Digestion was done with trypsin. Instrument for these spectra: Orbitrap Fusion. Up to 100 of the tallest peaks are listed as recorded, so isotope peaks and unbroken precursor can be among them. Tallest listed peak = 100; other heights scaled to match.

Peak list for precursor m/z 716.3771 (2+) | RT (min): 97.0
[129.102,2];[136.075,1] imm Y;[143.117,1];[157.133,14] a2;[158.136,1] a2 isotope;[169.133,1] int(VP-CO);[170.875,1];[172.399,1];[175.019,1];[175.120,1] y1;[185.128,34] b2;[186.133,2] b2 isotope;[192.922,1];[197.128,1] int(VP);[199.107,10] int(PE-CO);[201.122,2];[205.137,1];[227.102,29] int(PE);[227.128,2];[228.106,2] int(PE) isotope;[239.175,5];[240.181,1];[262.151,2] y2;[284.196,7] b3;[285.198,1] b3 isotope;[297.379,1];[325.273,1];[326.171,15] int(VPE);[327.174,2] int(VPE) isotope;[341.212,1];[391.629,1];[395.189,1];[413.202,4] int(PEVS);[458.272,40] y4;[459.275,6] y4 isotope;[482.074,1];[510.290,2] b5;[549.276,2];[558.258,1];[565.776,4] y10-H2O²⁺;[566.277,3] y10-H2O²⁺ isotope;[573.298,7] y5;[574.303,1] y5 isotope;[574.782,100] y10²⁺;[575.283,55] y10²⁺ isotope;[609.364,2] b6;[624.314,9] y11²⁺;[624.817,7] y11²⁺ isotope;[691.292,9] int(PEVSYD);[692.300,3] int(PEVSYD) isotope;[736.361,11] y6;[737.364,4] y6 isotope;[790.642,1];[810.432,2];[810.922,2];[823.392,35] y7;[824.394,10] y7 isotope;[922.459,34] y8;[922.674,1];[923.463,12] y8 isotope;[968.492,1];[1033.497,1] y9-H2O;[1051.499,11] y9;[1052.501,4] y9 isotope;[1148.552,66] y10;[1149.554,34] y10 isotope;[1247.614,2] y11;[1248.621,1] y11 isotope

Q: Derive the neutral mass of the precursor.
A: In daltons, 1430.740, from (m/z − 1.00728) × 2.

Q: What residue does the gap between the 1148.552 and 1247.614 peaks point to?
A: A difference of 99.062 is observed; it matches valine (V), residue mass 99.068.

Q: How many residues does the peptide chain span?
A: It contains 13 residues.

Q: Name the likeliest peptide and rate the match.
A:
* ALVPEVSYDPVSR, 0.99

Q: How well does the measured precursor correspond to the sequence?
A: The mass error is -0.6 ppm, as the calculated m/z is 716.3775.

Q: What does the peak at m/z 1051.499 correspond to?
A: The peak at m/z 1051.499 is assigned to y9, which represents the last 9 residues (EVSYDPVSR), charge 1+.